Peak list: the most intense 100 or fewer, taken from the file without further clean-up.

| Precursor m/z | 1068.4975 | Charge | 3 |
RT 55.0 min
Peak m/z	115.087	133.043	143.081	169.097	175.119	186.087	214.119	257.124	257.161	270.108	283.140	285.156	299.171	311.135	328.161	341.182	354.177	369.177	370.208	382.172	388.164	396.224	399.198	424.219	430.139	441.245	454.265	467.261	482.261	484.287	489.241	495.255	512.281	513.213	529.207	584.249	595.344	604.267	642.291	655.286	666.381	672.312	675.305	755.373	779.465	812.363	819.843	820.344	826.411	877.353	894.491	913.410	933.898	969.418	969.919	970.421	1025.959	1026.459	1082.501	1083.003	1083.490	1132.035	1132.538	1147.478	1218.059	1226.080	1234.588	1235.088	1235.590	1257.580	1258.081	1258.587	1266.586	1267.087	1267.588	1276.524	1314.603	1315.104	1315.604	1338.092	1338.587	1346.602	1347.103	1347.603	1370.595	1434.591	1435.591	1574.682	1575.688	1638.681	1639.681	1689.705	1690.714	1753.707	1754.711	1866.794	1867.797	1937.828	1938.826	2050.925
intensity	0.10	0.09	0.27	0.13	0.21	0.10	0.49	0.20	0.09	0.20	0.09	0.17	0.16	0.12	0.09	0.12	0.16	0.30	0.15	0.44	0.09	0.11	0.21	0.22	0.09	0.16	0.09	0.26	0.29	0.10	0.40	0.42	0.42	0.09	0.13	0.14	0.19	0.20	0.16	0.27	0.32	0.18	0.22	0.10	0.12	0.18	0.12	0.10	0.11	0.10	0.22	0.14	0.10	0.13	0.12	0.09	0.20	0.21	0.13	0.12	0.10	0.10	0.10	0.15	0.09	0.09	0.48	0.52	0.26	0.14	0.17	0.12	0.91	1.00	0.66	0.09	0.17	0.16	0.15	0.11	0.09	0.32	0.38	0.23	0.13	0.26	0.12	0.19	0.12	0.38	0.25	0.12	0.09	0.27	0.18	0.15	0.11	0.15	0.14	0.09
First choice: AAAANLC(cam)PGDVILAIDGFGTESM(ox)THADAQDR [secure, 99%]
Theoretical neutral mass: 3202.4659 Da
Intensity explained: 85%
Backbone bonds with an ion: 23 of 30
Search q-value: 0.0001
Taxon: Homo sapiens
Peak annotations: a2 (115.09); imm. C(cam) (133.04); b2 (143.08); y1 (175.12); internal-AN (186.09); b3 (214.12); internal-AAN (257.12); a4 (257.16); internal-PGD (270.11); b4 (285.16); internal-ANL (299.17); internal-AAAN (328.16); internal-PGDV (369.18); internal-AANL (370.21); b5-17 (382.17); internal-NLC(cam) (388.16); b5 (399.20); internal-C(cam)PGD (430.14); internal-PGDVI (482.26); a6 (484.29); y4 (489.24); b6-17 (495.26); b6 (512.28); internal-PGDVIL (595.34); y5 (604.27); b7-17 (655.29); b7 (672.31); y6 (675.31); y7 (812.36); y15(2+) (819.84); y15(2+) isotope (820.34); y16(2+) (877.35); y8 (913.41); y17(2+) (933.90); y18(2+) (969.42); y18(2+) isotope (969.92); y18(2+) 2nd isotope (970.42); y19(2+) (1025.96); y19(2+) isotope (1026.46); y20(2+) (1082.50); y20(2+) isotope (1083.00); y21(2+) (1132.04); y21(2+) isotope (1132.54); y10 (1147.48); y23(2+) (1218.06); y24-64(2+) (1234.59); y24-64(2+) isotope (1235.09); y24-64(2+) 2nd isotope (1235.59); y24-18(2+) (1257.58); y24-18(2+) isotope (1258.08); y24-18(2+) 2nd isotope (1258.59); y24(2+) (1266.59); y24(2+) isotope (1267.09); y24(2+) 2nd isotope (1267.59); y11 (1276.52); y25-64(2+) (1314.60); y25-64(2+) isotope (1315.10); y25-64(2+) 2nd isotope (1315.60); y25-17(2+) (1338.09); y25-17(2+) isotope (1338.59); y25(2+) (1346.60); y25(2+) isotope (1347.10); y25(2+) 2nd isotope (1347.60); y13-64 (1370.60); y13 (1434.59); y13 isotope (1435.59); y15-64 (1574.68); y15-64 isotope (1575.69); y15 (1638.68); y15 isotope (1639.68); y16-64 (1689.71); y16-64 isotope (1690.71); y16 (1753.71); y16 isotope (1754.71); y17 (1866.79); y17 isotope (1867.80); y18 (1937.83); y18 isotope (1938.83); y19 (2050.93)

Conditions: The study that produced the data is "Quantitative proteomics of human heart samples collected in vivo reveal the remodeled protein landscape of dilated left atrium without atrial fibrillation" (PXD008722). The sample derives from Homo sapiens. Conditions of this sample: material: right atrium biopsy; clinical group: mitral valve regurgitation; fraction: 8. The protease here was trypsin. Fragmentation was carried out by HCD, with Q Exactive as the instrument.